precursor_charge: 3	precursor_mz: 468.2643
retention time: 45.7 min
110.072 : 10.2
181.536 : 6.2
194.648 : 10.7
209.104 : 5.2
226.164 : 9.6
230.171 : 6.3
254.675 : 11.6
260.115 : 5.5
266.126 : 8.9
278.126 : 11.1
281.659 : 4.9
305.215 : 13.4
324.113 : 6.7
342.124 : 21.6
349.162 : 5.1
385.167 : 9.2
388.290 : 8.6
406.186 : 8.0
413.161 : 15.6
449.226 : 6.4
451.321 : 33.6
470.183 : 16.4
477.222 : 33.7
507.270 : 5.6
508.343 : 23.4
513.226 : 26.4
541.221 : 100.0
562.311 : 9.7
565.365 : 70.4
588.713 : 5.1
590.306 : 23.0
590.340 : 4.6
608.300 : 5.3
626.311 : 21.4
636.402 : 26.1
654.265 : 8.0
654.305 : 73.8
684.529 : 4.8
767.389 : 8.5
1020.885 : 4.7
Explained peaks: 110.07 [imm. H], 209.10 [internal-HA], 226.16 [y1^2], 254.68 [y2^2], 266.13 [internal-GHA], 278.13 [b3-64], 305.22 [whole tag], 324.11 [b3-18], 342.12 [b3], 349.16 [b4-64], 385.17 [a4], 406.19 [b5-64], 413.16 [b4], 451.32 [y1], 470.18 [b5], 477.22 [b6-64], 508.34 [y2], 513.23 [a6], 541.22 [b6], 565.37 [y3], 590.31 [b7-64], 626.31 [a7], 636.40 [y4], 654.31 [b7], 767.39 [b8]
First choice: M(+15.99)GHAGAIIAGGK(+304.21), very strong, 98%
Modified residues: oxidation on M1 and a TMTpro tag on K12 | Monoisotopic mass: 1401.7723 Da | Share of listed intensity explained: 86% | Cleavages seen: 9 of 11

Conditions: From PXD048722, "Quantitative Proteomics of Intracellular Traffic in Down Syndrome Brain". The sample was sourced from Mus musculus. Sample conditions: strain: Ts65Dn x B6C3F1 offspring; material: cerebral cortex synaptic fraction; extract: Triton-insoluble synaptic fraction. Protein cleavage by trypsin. The experiment used Orbitrap Fusion as its mass spectrometer.